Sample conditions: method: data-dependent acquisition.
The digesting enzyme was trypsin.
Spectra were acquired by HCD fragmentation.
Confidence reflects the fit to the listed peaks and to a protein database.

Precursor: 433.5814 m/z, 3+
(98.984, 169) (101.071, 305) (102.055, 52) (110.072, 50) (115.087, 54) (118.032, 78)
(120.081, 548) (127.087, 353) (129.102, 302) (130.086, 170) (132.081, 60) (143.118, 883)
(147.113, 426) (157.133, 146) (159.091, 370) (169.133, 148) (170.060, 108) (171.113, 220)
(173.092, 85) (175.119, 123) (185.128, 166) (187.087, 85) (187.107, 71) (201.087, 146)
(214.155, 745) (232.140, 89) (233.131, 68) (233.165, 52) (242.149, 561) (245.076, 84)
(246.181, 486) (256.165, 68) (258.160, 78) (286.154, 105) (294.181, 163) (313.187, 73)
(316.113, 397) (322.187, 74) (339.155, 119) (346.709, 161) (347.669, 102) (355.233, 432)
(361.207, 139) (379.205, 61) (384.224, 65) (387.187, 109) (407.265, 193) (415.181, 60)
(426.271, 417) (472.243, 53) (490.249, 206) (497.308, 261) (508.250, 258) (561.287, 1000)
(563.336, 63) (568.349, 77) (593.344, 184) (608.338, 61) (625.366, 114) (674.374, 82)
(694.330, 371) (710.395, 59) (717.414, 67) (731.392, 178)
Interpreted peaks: {"y1 +K": 147.113, "y2 +V": 246.181, "y3 +D": 361.207, "y4 +E": 490.249, "y5 +A": 561.287, "y6 +I": 674.374, "y7 +G": 731.392, "b2 +(cam)-AI": 242.149, "b3 +L": 355.233, "b4 +A": 426.271, "b5 +A": 497.308, "b6 +A": 568.349, "b7 +G": 625.366, "y1-H2O": 129.102, "y1-NH3": 130.086, "y4-H2O": 472.243, "a1": 101.071, "a2": 214.155, "internal-GI-CO": 143.118, "internal-LA-CO": 157.133, "internal-GI": 171.113, "internal-AE-CO": 173.092, "internal-LA": 185.128, "internal-AE": 201.087, "internal-ED": 245.076, "internal-LAA": 256.165, "internal-AAGI": 313.187, "internal-AED": 316.113, "internal-AEDV": 415.181, "imm(E)": 102.055}
Candidate peptides:
  (cam)-AILAAAGIAEDVK - 0.75
  anything else - 0.25
Precursor neutral mass: 1297.722 Da